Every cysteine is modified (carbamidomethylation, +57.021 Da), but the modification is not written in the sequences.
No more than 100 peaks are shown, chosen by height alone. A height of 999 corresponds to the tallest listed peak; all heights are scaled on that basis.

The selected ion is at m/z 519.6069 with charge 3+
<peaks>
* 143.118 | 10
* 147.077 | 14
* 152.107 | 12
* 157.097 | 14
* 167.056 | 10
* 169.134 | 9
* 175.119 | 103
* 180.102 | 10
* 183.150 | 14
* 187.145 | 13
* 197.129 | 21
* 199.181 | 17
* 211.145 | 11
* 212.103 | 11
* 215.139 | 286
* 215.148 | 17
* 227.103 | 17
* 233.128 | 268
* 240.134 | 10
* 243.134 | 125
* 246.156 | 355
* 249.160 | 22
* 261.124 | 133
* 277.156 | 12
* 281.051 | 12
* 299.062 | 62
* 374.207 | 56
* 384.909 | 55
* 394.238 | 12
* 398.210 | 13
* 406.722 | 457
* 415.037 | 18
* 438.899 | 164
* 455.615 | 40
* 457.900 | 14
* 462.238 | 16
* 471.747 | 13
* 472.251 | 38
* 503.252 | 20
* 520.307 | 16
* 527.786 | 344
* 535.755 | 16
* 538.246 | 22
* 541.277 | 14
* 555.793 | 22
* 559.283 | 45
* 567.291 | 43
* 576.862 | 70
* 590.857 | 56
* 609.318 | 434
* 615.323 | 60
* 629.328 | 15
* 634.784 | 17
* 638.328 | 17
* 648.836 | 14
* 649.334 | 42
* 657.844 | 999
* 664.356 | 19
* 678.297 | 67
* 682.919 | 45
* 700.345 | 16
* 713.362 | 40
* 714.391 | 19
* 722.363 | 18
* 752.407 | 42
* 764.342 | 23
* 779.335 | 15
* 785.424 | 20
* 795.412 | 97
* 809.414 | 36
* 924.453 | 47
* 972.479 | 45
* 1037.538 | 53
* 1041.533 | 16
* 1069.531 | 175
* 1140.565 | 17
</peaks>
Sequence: LEPYLEPRSPEAR
Estimated confidence: 0.99
Theoretical neutral mass: 1555.7995 Da
Precursor mass error: -0.4 ppm
Backbone bonds with an ion: 9 of 12
From protein: Torsin-3A (Tor3a, Q9ER38)
Precursor neutral mass: 1555.799 Da
Order not shown by the fragments: L5-E6, P7-R8, P10-E11
Fragment assignments:
- 657.84: y11++
- 406.72: y7++
- 609.32: y10++
- 246.16: y2
- 527.79: y9++
- 215.14: a2
- 233.13: internal-PY-CO
- 438.90: y11+++
- 261.12: internal-PY
- 243.13: b2
- 175.12: y1
- 795.41: y7-NH3
- 374.21: internal-PYL
- 1037.54: y9-NH3
- 924.45: y8-NH3
- 559.28: y5
- 567.29: internal-PRSPE
- 649.33: y11-NH3++
- 713.36: y12-H2O++
- 472.25: y4
- 249.16: internal-YL-CO
- 503.25: b4
- 722.36: y12++
- 638.33: internal-PRSPEA
- 227.10: internal-EP
- 462.24: y8-H2O++
- 648.84: y11-H2O++
- 541.28: y5-H2O
- 398.21: y7-NH3++
- 277.16: internal-YL

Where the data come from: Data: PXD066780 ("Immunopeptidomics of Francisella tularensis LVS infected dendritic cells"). The peptides were measured without protease digestion. Instrument: Q Exactive.